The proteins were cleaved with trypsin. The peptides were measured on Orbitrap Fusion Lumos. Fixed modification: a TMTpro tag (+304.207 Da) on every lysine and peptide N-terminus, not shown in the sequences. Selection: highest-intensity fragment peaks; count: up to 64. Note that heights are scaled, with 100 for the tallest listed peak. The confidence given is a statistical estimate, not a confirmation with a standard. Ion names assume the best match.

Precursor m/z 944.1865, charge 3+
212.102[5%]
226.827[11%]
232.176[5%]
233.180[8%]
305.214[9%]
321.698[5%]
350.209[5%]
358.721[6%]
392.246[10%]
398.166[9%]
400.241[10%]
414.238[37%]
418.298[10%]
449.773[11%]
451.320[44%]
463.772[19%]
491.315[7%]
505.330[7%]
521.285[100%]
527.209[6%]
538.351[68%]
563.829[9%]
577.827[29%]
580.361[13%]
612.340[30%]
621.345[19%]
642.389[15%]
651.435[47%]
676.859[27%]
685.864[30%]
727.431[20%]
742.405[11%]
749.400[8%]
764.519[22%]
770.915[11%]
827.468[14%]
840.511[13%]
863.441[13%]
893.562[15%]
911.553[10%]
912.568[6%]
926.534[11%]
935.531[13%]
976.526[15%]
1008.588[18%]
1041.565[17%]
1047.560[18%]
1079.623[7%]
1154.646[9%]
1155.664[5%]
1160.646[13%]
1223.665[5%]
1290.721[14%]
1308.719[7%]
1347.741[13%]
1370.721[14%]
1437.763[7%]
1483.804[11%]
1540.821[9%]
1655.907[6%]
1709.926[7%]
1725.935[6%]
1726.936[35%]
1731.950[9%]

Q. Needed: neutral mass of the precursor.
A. Evaluating 3 × (m/z − 1.00728) gives 2829.538 Da.

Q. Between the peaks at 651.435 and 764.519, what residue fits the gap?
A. The gap comes to 113.084. The residue that fits is leucine or isoleucine (L/I), residue mass 113.084.

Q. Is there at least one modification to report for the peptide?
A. No, nothing to report.

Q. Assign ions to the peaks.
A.
- 451.320: y1+
- 538.351: y2+
- 651.435: y3+
- 764.519: y4+
- 893.562: y5+
- 1008.588: y6+
- 1079.623: y7+
- 1290.721: y9+
- 1347.741: y10+
- 418.298: b1+
- 505.330: b2+
- 642.389: b3+
- 321.698: b3++
- 350.209: b4++
- 827.468: b5+
- 414.238: b5++
- 926.534: b6+
- 463.772: b6++
- 1041.565: b7+
- 521.285: b7++
- 1154.646: b8+
- 577.827: b8++
- 621.345: b9++
- 1370.721: b10+
- 685.864: b10++
- 1483.804: b11+
- 742.405: b11++
- 1540.821: b12+
- 770.915: b12++
- 1223.665: b9-H2O+
- 612.340: b9-H2O++
- 676.859: b10-H2O++
- 212.102: int. PN
- 398.166: int. PNAD
- 527.209: int. PNADE
- 305.214: cleaved tag

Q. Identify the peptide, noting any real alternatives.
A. ISHGQVDLSELGPNADELLSK, 0.99
Looks chimeric with: SVEENLALFEK (2+), giving b2+ 491.315, y2+ 580.361, y3+ 727.431, b4+ 749.400, y4+ 840.511, b5+ 863.441, y5+ 911.553, b6+ 976.526, b7+ 1047.560, b8+ 1160.646